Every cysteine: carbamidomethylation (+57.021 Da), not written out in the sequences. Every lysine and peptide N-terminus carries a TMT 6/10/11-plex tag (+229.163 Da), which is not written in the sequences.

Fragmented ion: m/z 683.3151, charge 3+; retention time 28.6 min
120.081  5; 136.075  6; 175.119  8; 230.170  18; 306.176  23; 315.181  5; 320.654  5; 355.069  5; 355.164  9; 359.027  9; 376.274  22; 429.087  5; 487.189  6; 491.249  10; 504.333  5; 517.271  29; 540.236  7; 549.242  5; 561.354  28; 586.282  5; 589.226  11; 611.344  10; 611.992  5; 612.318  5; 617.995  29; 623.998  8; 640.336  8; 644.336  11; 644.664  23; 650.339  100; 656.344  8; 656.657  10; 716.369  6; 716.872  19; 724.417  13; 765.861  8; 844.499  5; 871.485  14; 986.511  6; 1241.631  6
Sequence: S[Phospho]RSS[Phospho]PSADFYGQK
Confidence: 0.60
Also possible: SRS[Phospho]S[Phospho]PSADFYGQK, probability 0.25; anything else, probability 0.15
Same sequence; the site is what is uncertain.
Observed mass: 2046.923 Da
Peak labels for the first candidate: {"120.081": "immonium F", "136.075": "immonium Y", "230.170": "cleaved tag", "320.654": "b3(2+)", "355.164": "b4-H3PO4(2+)", "376.274": "y1", "487.189": "b6-H2O(2+)", "504.333": "y2", "540.236": "b8-H3PO4(2+)", "561.354": "y3", "589.226": "b8(2+)", "724.417": "y4", "871.485": "y5", "986.511": "y6", "1241.631": "y9"}

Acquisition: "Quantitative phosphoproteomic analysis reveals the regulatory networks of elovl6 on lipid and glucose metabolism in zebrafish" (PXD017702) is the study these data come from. The specimen is from Danio rerio. Experimental condition: material: liver; extract: IMAC phosphopeptide enrichment; tmt mix: wild type and elovl6 knockout livers. Enzymatic digestion was performed using trypsin. How were the spectra acquired? On Q Exactive Plus, using HCD.